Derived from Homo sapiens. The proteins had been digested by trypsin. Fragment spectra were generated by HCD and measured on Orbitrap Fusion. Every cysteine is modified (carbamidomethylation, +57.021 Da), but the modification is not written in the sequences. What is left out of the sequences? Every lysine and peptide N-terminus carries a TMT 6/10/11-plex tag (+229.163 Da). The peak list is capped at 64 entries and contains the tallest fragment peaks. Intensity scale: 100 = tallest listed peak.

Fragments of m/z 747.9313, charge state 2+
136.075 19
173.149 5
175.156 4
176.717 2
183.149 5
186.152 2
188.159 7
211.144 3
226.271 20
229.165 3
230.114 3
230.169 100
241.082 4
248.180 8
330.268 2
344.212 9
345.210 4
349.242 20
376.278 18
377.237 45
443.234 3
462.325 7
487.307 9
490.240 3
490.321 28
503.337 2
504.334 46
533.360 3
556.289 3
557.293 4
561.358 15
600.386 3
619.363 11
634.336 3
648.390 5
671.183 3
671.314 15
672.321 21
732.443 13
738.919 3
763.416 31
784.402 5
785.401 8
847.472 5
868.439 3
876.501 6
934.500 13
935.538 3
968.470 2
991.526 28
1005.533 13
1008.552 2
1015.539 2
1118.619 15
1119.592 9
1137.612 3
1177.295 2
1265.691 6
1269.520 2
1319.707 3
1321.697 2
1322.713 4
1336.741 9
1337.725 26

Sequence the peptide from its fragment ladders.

The neutral mass is 1493.848 Da for the 2+ precursor at m/z 747.9313.

y series, C-terminal residue first, counted from water plus a proton (19.018):
y1 376.278: +357.260 = K(+229.16)
y2 504.334: +128.056 = Q
y3 619.363: +115.029 = D
y4 732.443: +113.080 = L/I
y5 847.472: +115.029 = D
y6 934.500: +87.028 = S
y7 1005.533: +71.033 = A
y8 1118.619: +113.086 = L/I
Spacing between the final y ion and MH+: 376.24 = F with the terminal +229.16

b ladder as read from the N-terminus, with a proton (1.007) as the base:
b1 377.237: +376.230 = F with the terminal +229.16
b2 490.321: +113.084 = L/I
b3 561.358: +71.037 = A
b4 648.390: +87.032 = S
b5 763.416: +115.026 = D
b6 876.501: +113.085 = L/I
b7 991.526: +115.025 = D
b8 1119.592: +128.066 = Q
MH+ less water exceeds the last b ion by 357.25, corresponding to K(+229.16)

Peptide: FLASDLDQK | calculated mass: 1493.850 Da. Note that the steps do not separate L from I.

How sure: high
Interpreted peaks: tag ion = 230.169; a1 = 349.242; y1 = 376.278; b1 = 377.237; a2 = 462.325; y2-NH3 = 487.307; b2 = 490.321; y2 = 504.334; a3 = 533.360; b3 = 561.358; y3 = 619.363; b4 = 648.390; y4 = 732.443; precursor-H2O^2 = 738.919; b5 = 763.416; y5 = 847.472; b6 = 876.501; y6 = 934.500; b7 = 991.526; y7 = 1005.533; y8 = 1118.619; b8 = 1119.592